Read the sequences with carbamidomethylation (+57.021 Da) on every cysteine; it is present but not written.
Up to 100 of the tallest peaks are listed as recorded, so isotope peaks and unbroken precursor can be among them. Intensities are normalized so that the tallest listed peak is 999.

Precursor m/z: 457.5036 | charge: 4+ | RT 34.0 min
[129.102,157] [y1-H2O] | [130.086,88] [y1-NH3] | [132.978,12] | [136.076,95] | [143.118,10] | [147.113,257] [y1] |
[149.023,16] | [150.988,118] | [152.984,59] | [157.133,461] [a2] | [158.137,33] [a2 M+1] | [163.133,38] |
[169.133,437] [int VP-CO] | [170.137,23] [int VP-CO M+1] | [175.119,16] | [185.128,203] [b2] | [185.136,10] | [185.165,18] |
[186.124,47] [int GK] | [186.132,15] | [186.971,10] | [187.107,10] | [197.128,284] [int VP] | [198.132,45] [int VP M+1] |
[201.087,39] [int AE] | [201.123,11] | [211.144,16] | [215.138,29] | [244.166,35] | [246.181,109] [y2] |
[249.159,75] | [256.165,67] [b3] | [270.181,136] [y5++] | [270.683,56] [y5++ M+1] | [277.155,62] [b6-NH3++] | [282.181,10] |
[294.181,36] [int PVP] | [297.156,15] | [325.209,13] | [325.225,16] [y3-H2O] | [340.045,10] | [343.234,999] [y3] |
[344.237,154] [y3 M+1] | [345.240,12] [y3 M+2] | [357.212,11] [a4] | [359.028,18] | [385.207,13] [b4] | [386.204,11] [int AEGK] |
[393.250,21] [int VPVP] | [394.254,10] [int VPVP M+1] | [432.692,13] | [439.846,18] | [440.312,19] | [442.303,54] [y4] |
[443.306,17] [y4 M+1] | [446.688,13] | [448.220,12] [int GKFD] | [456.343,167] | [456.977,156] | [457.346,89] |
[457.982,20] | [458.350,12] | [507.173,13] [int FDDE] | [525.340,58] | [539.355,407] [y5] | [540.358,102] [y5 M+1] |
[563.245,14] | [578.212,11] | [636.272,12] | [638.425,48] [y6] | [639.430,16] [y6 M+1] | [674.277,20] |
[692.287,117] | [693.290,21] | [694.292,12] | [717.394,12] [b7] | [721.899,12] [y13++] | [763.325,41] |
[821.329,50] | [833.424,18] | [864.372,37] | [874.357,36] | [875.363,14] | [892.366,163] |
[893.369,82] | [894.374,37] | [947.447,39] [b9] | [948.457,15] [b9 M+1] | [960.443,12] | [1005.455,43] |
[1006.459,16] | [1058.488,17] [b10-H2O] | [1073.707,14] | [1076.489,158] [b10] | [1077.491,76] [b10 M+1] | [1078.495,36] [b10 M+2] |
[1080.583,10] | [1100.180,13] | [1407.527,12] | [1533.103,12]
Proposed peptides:
1. AIAEGKFDDEIVPVPVK, firm, 99%
Formula: C84H135N19O26
Theoretical neutral mass: 1825.9826 Da
Bonds covered: 12 of 16
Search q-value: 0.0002
Measured neutral mass: 1825.985 Da

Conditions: Species sampled: Roseburia intestinalis L1-82. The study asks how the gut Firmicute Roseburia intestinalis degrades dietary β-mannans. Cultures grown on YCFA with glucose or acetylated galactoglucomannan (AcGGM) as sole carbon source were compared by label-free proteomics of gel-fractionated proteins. Sample conditions: strain: L1-82; genome: PRJNA30005; medium: YCFA with 0.5% acetylated galactoglucomannan; time: mid-exponential phase. The proteins underwent trypsin digestion. Setup: Q Exactive, HCD.